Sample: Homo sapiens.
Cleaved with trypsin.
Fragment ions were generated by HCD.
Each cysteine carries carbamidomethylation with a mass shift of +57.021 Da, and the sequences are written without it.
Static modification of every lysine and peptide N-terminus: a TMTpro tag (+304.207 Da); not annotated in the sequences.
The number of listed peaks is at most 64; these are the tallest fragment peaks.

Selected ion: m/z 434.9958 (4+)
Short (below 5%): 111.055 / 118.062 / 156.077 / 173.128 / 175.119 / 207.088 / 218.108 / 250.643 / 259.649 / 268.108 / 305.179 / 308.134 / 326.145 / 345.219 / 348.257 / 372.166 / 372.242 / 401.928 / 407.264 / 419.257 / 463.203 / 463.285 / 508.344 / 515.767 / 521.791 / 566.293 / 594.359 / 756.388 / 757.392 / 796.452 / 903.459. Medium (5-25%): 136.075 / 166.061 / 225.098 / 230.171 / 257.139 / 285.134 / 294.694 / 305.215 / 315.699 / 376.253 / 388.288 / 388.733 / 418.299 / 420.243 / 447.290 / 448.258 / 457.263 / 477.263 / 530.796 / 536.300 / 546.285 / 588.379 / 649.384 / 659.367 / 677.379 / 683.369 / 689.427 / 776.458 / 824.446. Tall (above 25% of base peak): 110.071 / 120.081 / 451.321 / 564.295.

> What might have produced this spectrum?
DGSLFHSTHK
Estimated confidence: 0.99
Not ruled out: none found

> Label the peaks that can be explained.
110.071 (immonium H), 120.081 (immonium F), 207.088 (internal-HS-H2O), 225.098 (internal-HS), 257.139 (internal-FH-CO), 285.134 (internal-FH), 294.694 (y2 2+), 305.179 (y5 3+), 305.215 (whole tag), 308.134 (internal-HST-H2O), 326.145 (internal-HST), 345.219 (y3 2+), 372.166 (internal-FHS), 388.733 (y4 2+), 420.243 (b1), 448.258 (y5-H2O 2+), 451.321 (y1), 457.263 (y5 2+), 463.203 (internal-HSTH), 477.263 (b2), 515.767 (b7-H2O 2+), 521.791 (y6-H2O 2+), 530.796 (y6 2+), 536.300 (a3), 546.285 (b3-H2O), 564.295 (b3), 566.293 (b8-H2O 2+), 588.379 (y2), 649.384 (a4), 659.367 (y9 2+), 677.379 (b4), 689.427 (y3), 776.458 (y4), 796.452 (a5), 824.446 (b5)

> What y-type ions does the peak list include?
y1, y2, y3, y4, y5, y6 and y9.